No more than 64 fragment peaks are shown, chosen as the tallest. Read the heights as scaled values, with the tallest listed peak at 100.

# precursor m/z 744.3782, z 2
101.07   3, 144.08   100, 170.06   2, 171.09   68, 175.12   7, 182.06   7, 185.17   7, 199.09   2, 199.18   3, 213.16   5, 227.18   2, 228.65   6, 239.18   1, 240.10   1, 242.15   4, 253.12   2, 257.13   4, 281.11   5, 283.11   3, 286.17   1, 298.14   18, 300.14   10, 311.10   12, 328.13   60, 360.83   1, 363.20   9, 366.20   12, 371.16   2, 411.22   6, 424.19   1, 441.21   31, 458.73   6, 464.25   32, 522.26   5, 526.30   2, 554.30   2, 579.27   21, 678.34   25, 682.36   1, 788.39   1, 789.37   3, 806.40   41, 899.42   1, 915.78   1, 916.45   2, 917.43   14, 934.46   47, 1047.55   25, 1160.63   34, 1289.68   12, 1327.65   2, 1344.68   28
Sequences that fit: none found
Measured neutral mass: 1486.742 Da

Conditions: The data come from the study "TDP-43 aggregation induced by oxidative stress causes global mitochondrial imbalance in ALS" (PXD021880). The sample was obtained from Mus musculus. Proteins were subjected to digestion with trypsin. Mass spectrometer used: Q Exactive HF. Processing: isotope clusters collapsed and converted to charge 1; other peaks left as measured.